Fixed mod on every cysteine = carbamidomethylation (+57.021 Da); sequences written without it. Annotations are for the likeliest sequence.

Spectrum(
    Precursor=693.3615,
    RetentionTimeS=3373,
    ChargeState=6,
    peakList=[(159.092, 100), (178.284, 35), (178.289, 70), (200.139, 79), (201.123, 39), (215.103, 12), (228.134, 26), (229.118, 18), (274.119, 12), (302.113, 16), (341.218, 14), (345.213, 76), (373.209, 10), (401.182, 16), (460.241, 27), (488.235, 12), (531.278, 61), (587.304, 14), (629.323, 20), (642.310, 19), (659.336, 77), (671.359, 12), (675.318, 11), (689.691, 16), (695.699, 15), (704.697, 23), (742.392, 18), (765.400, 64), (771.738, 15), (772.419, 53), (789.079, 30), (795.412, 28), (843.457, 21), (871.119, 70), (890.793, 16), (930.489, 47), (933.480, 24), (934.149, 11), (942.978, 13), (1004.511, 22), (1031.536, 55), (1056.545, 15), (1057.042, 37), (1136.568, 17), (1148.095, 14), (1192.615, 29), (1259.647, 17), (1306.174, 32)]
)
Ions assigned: 345.213: y3 +PTK, 460.241: y4 +D, 531.278: y5 +A, 659.336: y6 +Q, 772.419: y7 +L, 843.457: y8 +A, 930.489: y9 +S, 1031.536: y10 +T, 1259.647: y12 +DI, 228.134: b2 +NI, 341.218: b3 +I, 1056.545: b18^2, 704.697: b18^3, 742.392: b19^3 +L, 1306.174: b23^2, 871.119: b23^3, 1004.511: b26^3 +WVD, 642.310: y6-NH3, 1148.095: b20-NH3^2, 200.139: a2, 201.123: int LS, 215.103: int VD, 229.118: int LD, 274.119: int DW-CO, 302.113: int DW, 373.209: int ITSA, 401.182: int DWV, 159.092: imm. W, 1057.042: b18^2 iso1
Assignment: NIILAAHTTHDHIVHFYQLSALDWVDITSALQADPTK (highly likely)
Modified residues: none | Molecular formula: C189H288N50O56 | Theoretical neutral mass: 4154.1225 Da | Mass error: +0.7 ppm | Explained intensity: 69% | Cleavages seen: 15 of 36 | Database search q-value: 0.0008 | Protein: Hydrogenase-2 large chain (hybC, P0ACE1) | Residues the ladder does not order: N1-I2, L4-Q18, S20-D23, W24-V25, P35-K37

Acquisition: The sample derives from Escherichia coli. Experimental condition: run type: fraction series; strain: K12; material: affinity pull-down eluate from cell lysate; genotype: SPA-tagged nusG; treatment: anti-FLAG pull-down, bait NusG; extract: sulfo-SDA crosslinked tryptic peptides, peptide size exclusion fraction; fraction: SEC fraction 05. Protein digestion was performed with trypsin. The experiment used Orbitrap Fusion Lumos as its mass spectrometer.